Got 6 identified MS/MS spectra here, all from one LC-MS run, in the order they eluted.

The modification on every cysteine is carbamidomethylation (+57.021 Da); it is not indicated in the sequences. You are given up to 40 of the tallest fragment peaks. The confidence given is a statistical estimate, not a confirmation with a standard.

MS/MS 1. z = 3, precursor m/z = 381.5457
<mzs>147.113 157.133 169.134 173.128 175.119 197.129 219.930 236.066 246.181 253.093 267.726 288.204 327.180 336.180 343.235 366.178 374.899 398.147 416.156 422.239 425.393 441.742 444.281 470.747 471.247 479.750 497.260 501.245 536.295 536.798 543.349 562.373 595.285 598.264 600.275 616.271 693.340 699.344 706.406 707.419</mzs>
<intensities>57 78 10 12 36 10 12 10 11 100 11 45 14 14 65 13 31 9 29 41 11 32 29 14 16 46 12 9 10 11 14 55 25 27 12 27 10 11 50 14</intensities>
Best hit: AIDHYVTPVK
Probability correct: 99%
Lower-ranked matches: -
Molecular formula: C53H83N13O15; Explained intensity: 61%; Bonds covered: 9 of 9; Protein: Large ribosomal subunit protein uL16m (MRPL16, Q9NX20); Order not shown by the fragments: none
Ions assigned: y(1) 147.113 | a(2) 157.133 | int. PV-28 169.134 | int. PV 197.129 | y(2) 246.181 | int. DH 253.093 | y(3) 343.235 | int. IDH 366.178 | int. DHY 416.156 | y(7)^2 422.239 | y(4) 444.281 | y(8)-18^2 470.747 | y(8)-18^2 isotope 471.247 | y(8)^2 479.750 | int. HYVT 501.245 | y(9)^2 536.295 | y(9)^2 isotope 536.798 | y(5) 543.349 | b(5) 600.275 | b(6) 699.344 | y(6) 706.406

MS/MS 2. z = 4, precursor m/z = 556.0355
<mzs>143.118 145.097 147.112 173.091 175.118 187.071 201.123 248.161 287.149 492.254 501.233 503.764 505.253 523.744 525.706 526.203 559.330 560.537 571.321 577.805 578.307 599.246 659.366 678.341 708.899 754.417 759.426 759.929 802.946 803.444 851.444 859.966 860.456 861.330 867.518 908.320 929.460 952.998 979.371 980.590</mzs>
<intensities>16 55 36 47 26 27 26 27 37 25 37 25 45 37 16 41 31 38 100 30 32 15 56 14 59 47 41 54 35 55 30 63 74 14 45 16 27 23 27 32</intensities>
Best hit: ATGSGENSTVAEHLIAQHSAIK
Probability correct: 99%
Lower-ranked matches: -
Molecular formula: C93H153N29O34; Explained intensity: 52%; Bonds covered: 12 of 21; Protein: COP9 signalosome complex subunit 6 (COPS6, Q7L5N1); Order not shown by the fragments: A1-T2, G3-S4, G5-E6, A11-E12, A16-I21
Ions assigned: a(2) 145.097 | y(1) 147.112 | b(2) 173.091 | int. GE 187.071 | y(4)-17^2 201.123 | y(10)^2 559.330 | b(7)-18 599.246 | y(12)^2 659.366 | y(13)^2 708.899 | y(7) 754.417 | y(14)^2 759.426 | y(14)^2 isotope 759.929 | y(15)^2 802.946 | y(15)^2 isotope 803.444 | y(16)-17^2 851.444 | y(16)^2 859.966 | y(8) 867.518 | y(18)^2 952.998 | y(9) 980.590

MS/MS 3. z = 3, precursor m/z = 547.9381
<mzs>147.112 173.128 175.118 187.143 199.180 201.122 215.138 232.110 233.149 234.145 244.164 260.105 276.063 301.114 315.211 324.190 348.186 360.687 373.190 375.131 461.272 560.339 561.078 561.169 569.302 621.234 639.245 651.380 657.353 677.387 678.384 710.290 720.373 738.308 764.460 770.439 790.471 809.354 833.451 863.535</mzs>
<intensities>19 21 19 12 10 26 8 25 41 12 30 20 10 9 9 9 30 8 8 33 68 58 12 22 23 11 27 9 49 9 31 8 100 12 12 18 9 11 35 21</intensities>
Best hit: YTVCDVALCVINSK
Probability correct: 99%
Lower-ranked matches: -
Molecular formula: C70H116N18O23S2; Explained intensity: 59%; Bonds covered: 9 of 13; Protein: Sister chromatid cohesion protein PDS5 homolog A (PDS5A, Q29RF7); Order not shown by the fragments: Y1-D5
Ions assigned: y(1) 147.112 | int. TV-28 173.128 | int. TV 201.122 | int. VC-28 232.110 | y(2) 234.145 | int. VC 260.105 | int. CD 276.063 | y(3) 348.186 | y(6)^2 360.687 | int. LCV 373.190 | int. VCD 375.131 | y(4) 461.272 | y(5) 560.339 | b(5)-18 621.234 | b(5) 639.245 | y(6) 720.373 | b(6) 738.308 | b(7) 809.354 | y(7) 833.451

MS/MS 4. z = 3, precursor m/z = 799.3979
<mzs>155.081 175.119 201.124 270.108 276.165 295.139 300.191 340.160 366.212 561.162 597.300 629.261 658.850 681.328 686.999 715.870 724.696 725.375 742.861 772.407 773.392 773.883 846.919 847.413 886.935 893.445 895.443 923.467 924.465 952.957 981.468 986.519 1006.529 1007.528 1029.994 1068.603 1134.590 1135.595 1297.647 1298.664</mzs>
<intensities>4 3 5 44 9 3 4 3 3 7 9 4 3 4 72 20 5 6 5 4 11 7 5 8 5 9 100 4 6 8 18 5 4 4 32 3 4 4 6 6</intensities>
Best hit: [Gln->pyro-Glu]-QILPGDPFDNSSRPSQVVAETR
Probability correct: 99%
Lower-ranked matches: -
Molecular formula: C103H162N30O36; Explained intensity: 73%; Bonds covered: 11 of 21; Protein: Elongation factor 2 (EEF2, P13639); Order not shown by the fragments: Q1-I2, F8-D9, S11-R13, P14-E20
Ions assigned: int. PG 155.081 | y(1) 175.119 | int. PGD 270.108 | y(2) 276.165 | y(12)^2 658.850 | y(19)^3 686.999 | y(13)^2 715.870 | y(20)^3 724.696 | y(15)^2 846.919 | y(15)^2 isotope 847.413 | y(16)-17^2 886.935 | y(16)^2 895.443 | y(17)^2 952.957 | y(18)^2 981.468 | y(9) 986.519 | y(19)^2 1029.994

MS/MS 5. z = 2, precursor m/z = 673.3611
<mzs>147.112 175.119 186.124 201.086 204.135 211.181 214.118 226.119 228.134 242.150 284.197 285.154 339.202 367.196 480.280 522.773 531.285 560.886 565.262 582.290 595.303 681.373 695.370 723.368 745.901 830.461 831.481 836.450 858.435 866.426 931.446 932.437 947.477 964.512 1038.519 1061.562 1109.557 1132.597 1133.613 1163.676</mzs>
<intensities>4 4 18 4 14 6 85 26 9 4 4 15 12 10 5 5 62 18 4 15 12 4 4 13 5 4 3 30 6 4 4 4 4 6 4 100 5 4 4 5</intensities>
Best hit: [Carbamyl]-GLAPQIQDLYGK
Probability correct: 99%
Lower-ranked matches: -
Molecular formula: C60H96N16O19; Explained intensity: 82%; Bonds covered: 10 of 11; Protein: Ras GTPase-activating-like protein IQGAP1 (IQGAP1, P46940); Order not shown by the fragments: G1-L2
Ions assigned: y(1) 147.112 | a(2) 186.124 | y(2) 204.135 | b(2) 214.118 | int. PQ 226.119 | int. QI 242.150 | b(3) 285.154 | int. PQI 339.202 | y(3) 367.196 | y(4) 480.280 | y(9)-17^2 522.773 | y(9)^2 531.285 | int. PQIQD 582.290 | y(5) 595.303 | int. PQIQDL 695.370 | y(6) 723.368 | y(7) 836.450 | b(8) 866.426 | y(8)-17 947.477 | y(8) 964.512 | y(9) 1061.562 | y(10) 1132.597

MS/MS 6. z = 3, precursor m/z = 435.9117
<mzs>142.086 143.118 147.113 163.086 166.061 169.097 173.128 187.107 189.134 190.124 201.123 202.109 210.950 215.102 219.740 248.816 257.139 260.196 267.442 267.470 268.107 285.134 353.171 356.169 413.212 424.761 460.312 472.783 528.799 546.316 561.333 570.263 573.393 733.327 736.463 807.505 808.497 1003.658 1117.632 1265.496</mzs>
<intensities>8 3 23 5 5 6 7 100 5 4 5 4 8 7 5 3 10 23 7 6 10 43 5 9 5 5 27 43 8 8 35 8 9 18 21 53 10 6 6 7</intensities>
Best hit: DVFHAYLSLLK
Probability correct: 99%
Lower-ranked matches: -
Molecular formula: C63H96N14O16; Explained intensity: 71%; Bonds covered: 8 of 10; Protein: Cullin-associated NEDD8-dissociated protein 1 (CAND1, Q86VP6); Order not shown by the fragments: D1-V2, S8-L9
Ions assigned: y(1) 147.113 | int. LS-28 173.128 | a(2) 187.107 | int. LS 201.123 | b(2) 215.102 | int. FH-28 257.139 | y(2) 260.196 | int. FH 285.134 | int. FHA 356.169 | y(4) 460.312 | y(8)^2 472.783 | y(9)^2 546.316 | b(5) 570.263 | y(5) 573.393 | b(6) 733.327 | y(6) 736.463 | y(7) 807.505

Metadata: Organism(s): Homo sapiens. Sample details: strain: NB4; material: cells; medium: RPMI-1640; method: label-free nanoLC-MS/MS, Q Exactive, Top10 HCD. Fragmentation was done with HCD.